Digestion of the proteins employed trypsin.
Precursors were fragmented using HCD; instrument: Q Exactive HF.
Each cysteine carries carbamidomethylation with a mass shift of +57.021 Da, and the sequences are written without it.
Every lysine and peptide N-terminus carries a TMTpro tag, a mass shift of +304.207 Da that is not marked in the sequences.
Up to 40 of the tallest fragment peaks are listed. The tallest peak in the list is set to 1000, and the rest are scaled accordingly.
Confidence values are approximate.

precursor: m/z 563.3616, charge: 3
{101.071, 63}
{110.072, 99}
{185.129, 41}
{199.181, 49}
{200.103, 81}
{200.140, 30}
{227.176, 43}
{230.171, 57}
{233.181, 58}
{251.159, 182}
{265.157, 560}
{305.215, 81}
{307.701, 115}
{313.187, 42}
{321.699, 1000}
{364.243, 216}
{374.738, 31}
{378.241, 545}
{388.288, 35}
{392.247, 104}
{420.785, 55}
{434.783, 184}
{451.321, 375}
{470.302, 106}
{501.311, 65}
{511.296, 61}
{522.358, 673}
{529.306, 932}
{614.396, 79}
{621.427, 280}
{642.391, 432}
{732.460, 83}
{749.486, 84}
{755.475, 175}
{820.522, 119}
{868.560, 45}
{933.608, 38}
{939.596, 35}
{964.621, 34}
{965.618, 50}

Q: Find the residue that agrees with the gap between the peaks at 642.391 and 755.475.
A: Peak-to-peak difference 113.084; matches leucine or isoleucine (L/I), residue mass 113.084.

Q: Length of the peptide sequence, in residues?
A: 10 residues long.

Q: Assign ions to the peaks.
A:
m/z 451.321: y1
m/z 522.358: y2
m/z 621.427: y3
m/z 749.486: y4
m/z 820.522: y5
m/z 933.608: y6
m/z 392.247: b1
m/z 529.306: b2
m/z 265.157: b2++
m/z 642.391: b3
m/z 321.699: b3++
m/z 755.475: b4
m/z 378.241: b4++
m/z 868.560: b5
m/z 434.783: b5++
m/z 939.596: b6
m/z 470.302: b6++
m/z 732.460: y4-NH3
m/z 511.296: b2-H2O
m/z 501.311: a2
m/z 614.396: a3
m/z 185.129: IA internal
m/z 199.181: LI-CO internal
m/z 200.103: AQ internal
m/z 227.176: LI internal
m/z 313.187: IAQ internal
m/z 101.071: immonium Q
m/z 110.072: immonium H
m/z 305.215: whole tag

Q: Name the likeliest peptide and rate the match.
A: SHLIIAQVAK
Posterior probability: 99%

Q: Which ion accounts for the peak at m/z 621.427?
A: The ion y3 accounts for m/z 621.427: the last 3 residues (VAK), charge 1+.